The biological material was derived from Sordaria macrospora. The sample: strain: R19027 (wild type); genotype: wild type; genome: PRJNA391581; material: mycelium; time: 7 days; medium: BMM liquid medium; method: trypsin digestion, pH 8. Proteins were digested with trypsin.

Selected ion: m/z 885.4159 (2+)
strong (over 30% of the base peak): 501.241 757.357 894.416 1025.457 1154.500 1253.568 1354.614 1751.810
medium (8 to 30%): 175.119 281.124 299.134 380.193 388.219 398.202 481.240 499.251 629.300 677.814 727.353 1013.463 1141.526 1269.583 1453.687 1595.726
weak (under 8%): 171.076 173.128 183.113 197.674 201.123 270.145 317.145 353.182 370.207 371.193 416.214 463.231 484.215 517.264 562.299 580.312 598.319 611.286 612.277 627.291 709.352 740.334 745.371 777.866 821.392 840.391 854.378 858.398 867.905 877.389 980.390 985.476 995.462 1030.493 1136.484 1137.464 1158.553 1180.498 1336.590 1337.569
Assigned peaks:
- 1354.614: y11
- 1154.500: y9
- 501.241: y4
- 1025.457: y8
- 894.416: y7
- 1253.568: y10
- 757.357: y6
- 629.300: y5
- 1269.583: b12
- 299.134: b4-18
- 677.814: y11^2
- 175.119: y1
- 1141.526: b11
- 1453.687: y12
- 398.202: b5-18
- 727.353: y12^2
- 1013.463: b10
- 1595.726: b15
- 499.251: b6-18
- 388.219: a5
- 740.334: y6-17
- 627.291: y10^2
- 317.145: b4
- 777.866: y13^2
- 1136.484: y9-18
- 821.392: y14^2
- 612.277: y5-17
- 598.319: b7-18
- 201.123: internal TV
- 1336.590: y11-18
- 995.462: b10-18
- 416.214: b5
- 985.476: a10
- 745.371: b8
- 517.264: b6
- 611.286: y5-18
- 858.398: b9-18
- 484.215: y4-17
- 1137.464: y9-17
- 173.128: internal TV-28
- 183.113: internal TV-18
- 877.389: y7-17
Peptide call: AGSTVTVEMHQQPNDR
P(correct): 99%
Modifications: none; Formula: C71H116N24O27S; Calculated monoisotopic mass: 1768.8162 Da; Error: +0.6 ppm; Taxon: Sordaria macrospora; Stretches of unproven order: A1-G2, P13-D15